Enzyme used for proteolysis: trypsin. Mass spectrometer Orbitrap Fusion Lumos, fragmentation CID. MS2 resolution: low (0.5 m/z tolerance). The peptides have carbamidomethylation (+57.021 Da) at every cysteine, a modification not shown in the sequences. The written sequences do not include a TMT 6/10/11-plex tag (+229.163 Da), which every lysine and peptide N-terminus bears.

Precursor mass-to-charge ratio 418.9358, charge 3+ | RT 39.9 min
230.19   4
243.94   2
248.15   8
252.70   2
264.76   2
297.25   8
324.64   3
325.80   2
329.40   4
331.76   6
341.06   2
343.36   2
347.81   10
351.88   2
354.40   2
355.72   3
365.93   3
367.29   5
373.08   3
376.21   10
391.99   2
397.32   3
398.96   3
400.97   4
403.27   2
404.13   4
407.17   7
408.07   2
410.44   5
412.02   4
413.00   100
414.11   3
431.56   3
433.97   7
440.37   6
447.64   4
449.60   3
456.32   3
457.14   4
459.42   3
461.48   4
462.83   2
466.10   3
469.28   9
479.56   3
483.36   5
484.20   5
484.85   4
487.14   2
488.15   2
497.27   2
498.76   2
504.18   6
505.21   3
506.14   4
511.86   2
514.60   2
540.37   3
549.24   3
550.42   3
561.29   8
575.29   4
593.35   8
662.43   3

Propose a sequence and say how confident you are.
LLHTGQK (highly likely)

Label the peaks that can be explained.
b3++: 297.25
b4++: 347.81
y1 or b5++: 376.21
precursor-H2O+++: 413.00
b2: 456.32
y3: 561.29
b3: 593.35
y4: 662.43

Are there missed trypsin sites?
There are none.

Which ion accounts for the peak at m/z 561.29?
m/z 561.29: y3, the last 3 residues (GQK), charge 1+.

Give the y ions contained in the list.
y3 and y4.

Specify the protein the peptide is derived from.
Aldo-keto reductase family 1 member A1 (AKR1A1, P14550), residues 7 to 13; the same sequence is also encoded elsewhere (other genes: 3).